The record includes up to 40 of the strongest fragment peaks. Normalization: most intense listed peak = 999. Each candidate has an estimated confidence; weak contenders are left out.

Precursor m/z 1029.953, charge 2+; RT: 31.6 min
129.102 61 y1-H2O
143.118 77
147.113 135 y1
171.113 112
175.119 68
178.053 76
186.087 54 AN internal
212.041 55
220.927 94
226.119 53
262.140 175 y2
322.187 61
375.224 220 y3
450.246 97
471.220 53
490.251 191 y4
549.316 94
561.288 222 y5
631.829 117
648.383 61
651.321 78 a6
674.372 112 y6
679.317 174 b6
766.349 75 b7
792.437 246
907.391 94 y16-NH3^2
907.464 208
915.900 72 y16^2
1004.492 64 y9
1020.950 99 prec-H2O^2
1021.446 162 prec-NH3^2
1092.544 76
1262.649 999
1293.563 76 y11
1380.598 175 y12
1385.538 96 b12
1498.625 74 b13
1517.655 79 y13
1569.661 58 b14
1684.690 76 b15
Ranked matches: {"LDQANHSC(+57.02)ENSELADLDK": "near certain, 99%"}
Modified residues: carbamidomethylation on C8
Calculated mass: 2057.8960 Da
From protein: Enhancer of polycomb homolog 2 (EPC2, Q52LR7)
Residues: 413-430
Species: Homo sapiens
Order not shown by the fragments: L1-D2, Q3-N5, C8-E9, N10-E12

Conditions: Source species: Homo sapiens. Sample details: strain: U2OS; material: cells; method: Q Exactive HF. The digestion used trypsin. Method used for fragmentation: HCD.